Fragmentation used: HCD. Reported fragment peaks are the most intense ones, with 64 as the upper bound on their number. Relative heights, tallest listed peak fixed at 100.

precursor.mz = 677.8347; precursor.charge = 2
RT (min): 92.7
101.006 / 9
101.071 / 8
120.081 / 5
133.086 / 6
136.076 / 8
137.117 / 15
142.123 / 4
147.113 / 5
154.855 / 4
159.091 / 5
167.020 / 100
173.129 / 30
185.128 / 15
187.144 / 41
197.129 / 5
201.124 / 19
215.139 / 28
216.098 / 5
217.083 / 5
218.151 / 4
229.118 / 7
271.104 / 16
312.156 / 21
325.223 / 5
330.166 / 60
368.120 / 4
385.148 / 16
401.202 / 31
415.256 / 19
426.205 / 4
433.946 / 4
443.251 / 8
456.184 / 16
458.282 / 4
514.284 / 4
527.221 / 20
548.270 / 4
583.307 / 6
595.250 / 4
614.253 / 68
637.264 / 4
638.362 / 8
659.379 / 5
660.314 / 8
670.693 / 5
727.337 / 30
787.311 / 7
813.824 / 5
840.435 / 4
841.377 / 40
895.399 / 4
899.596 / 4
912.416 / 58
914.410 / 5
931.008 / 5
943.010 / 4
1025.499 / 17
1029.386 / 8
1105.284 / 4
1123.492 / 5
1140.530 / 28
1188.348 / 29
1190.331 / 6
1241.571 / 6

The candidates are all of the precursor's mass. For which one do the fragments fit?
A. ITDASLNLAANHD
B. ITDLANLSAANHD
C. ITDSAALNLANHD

B fits best. Looking at matched b and y ions, we get 10 for A, 15 for B and 8 for C.

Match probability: 99%
What each peak is: 271.104 (y2), 385.148 (y3), 456.184 (y4), 527.221 (y5), 614.253 (y6), 727.337 (y7), 841.377 (y8), 912.416 (y9), 1025.499 (y10), 1140.530 (y11), 1241.571 (y12), 215.139 (b2), 330.166 (b3), 443.251 (b4), 514.284 (b5), 368.120 (y3-NH3), 895.399 (y9-NH3), 1123.492 (y11-NH3), 197.129 (b2-H2O), 312.156 (b3-H2O), 187.144 (a2), 415.256 (a4), 173.129 (int(LS-CO)), 185.128 (int(LA)), 201.124 (int(LS)), 217.083 (int(TD)), 229.118 (int(DL)), 401.202 (int(TDLA))